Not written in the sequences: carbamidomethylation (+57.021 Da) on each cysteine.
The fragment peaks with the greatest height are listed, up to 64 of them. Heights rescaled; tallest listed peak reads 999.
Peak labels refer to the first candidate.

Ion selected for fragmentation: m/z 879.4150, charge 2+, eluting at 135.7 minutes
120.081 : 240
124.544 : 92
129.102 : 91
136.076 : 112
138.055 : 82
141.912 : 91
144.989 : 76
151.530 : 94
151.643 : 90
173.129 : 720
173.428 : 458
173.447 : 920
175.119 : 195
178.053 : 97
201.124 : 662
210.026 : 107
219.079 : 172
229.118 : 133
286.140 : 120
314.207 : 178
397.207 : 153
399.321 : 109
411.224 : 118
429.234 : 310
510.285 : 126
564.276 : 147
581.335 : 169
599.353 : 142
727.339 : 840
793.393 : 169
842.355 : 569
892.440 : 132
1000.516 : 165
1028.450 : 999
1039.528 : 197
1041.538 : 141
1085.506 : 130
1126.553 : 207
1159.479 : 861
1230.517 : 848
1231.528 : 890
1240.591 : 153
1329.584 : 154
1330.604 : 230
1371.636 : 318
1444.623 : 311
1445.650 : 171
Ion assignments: 136.076 [imm. Y], 173.129 [a2], 175.119 [y1], 201.124 [b2], 229.118 [int LD], 286.140 [int DVA], 314.207 [b3], 411.224 [b4-H2O], 429.234 [b4], 510.285 [b5-H2O], 564.276 [y5], 581.335 [b6-H2O], 727.339 [y6], 842.355 [y7], 1028.450 [y8], 1159.479 [y9], 1230.517 [y10], 1231.528 [y10 M+1], 1329.584 [y11], 1444.623 [y12]
Possible identities:
1. SLLDVAMWDYSSNTR	99%
Mods: none; Chemical formula: C76H116N20O26S; Monoisotopic mass: 1756.8090 Da; Precursor mass error: +3.6 ppm; Explained intensity: 63%; Bond coverage: 10 of 14; Observed mass: 1756.815 Da; Residues the ladder does not order: S1-L2, S11-T14

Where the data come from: organism=Mus musculus. The sample: material: testis lysate; treatment: SLX/SLXL1 antibody immunoprecipitation. Protease: trypsin. Note that fragmentation was by HCD.